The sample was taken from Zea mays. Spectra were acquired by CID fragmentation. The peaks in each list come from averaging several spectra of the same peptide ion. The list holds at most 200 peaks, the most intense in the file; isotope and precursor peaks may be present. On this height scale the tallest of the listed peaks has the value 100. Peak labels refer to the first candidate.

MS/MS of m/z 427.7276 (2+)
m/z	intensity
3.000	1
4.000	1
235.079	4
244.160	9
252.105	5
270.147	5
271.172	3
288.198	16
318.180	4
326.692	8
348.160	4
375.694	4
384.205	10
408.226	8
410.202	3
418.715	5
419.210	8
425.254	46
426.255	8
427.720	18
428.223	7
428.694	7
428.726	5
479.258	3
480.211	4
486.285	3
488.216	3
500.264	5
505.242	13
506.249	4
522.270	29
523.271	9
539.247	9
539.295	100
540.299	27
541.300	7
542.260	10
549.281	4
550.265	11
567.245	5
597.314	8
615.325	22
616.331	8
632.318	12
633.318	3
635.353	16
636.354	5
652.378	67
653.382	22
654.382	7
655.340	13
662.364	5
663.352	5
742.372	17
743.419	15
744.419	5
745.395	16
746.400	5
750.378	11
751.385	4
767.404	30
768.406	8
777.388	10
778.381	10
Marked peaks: 288.198 [y2 +LR]; 425.254 [y3 +H]; 539.295 [y4 +N]; 652.378 [y5 +L]; 326.692 [y5(2+)]; 767.404 [y6 +D]; 384.205 [y6(2+)]; 567.245 [b5]; 271.172 [y2-17]; 408.226 [y3-17]; 522.270 [y4-17]; 635.353 [y5-17]; 318.180 [y5-17(2+)]; 750.378 [y6-17]; 375.694 [y6-17(2+)]; 539.247 [a5]; 418.715 [parent-18(2+)]; 419.210 [parent-17(2+)]; 427.720 [parent(2+)]; 252.105 [internal NH]; 480.211 [internal DLNH]; 426.255 [y3 isotope]; 428.223 [parent(2+) isotope]; 428.726 [parent(2+) 2nd isotope]; 523.271 [y4-17 isotope]; 540.299 [y4 isotope]; 541.300 [y4 2nd isotope]; 636.354 [y5-17 isotope]; 653.382 [y5 isotope]; 654.382 [y5 2nd isotope]; 751.385 [y6-17 isotope]; 768.406 [y6 isotope]
ID: SDLNHLR
Posterior probability: 99%
Chemical formula: C35H59N13O12 | Theoretical neutral mass: 853.4406 Da | Backbone bonds with an ion: 5 of 6 | Order not fixed by the main ion series: L6-R7